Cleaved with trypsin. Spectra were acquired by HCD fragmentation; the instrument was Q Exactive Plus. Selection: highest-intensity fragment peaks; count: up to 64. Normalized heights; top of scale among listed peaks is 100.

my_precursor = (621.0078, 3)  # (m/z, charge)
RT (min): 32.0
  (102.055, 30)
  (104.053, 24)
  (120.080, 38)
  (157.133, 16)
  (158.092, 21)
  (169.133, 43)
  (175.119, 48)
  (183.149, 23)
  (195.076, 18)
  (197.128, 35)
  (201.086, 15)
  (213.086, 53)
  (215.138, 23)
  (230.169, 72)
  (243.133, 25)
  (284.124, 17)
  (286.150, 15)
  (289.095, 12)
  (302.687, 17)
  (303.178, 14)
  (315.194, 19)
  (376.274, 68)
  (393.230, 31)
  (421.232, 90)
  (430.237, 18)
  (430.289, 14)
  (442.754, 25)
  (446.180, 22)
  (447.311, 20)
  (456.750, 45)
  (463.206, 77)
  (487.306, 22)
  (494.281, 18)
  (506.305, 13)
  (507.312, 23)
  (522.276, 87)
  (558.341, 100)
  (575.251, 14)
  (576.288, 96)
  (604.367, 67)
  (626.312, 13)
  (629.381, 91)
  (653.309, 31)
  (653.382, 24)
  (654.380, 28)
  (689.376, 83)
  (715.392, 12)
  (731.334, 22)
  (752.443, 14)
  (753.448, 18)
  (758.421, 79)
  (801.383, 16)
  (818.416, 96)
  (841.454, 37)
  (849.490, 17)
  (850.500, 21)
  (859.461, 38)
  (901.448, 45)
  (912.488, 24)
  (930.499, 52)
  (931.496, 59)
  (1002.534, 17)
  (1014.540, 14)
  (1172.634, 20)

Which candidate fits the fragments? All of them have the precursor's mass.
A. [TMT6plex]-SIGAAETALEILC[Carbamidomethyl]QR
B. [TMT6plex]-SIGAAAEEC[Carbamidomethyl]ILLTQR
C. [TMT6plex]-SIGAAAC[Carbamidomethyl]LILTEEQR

Result: A, [TMT6plex]-SIGAAETALEILC[Carbamidomethyl]QR. Matching the b and y ions to the spectrum gives 16 for A, 6 for B and 6 for C.

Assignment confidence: 99%
Labelled peaks: 102.055 (Imm-E); 158.092 (y(1)-NH3); 175.119 (y(1)); 201.086 (internal-AE); 215.138 (internal-LE-CO); 230.169 (tag ion); 243.133 (internal-LE); 286.150 (y(2)-NH3); 289.095 (internal-C[Carbamidomethyl]Q); 303.178 (y(2)); 430.289 (b(2)); 446.180 (y(3)-NH3); 463.206 (y(3)); 487.306 (b(3)); 558.341 (b(4)); 576.288 (y(4)); 629.381 (b(5)); 689.376 (y(5)); 758.421 (b(6)); 801.383 (y(6)-NH3); 818.416 (y(6)); 841.454 (b(7)-H2O); 859.461 (b(7)); 912.488 (b(8)-H2O); 930.499 (b(8)); 931.496 (y(7)); 1002.534 (y(8)); 1172.634 (b(10))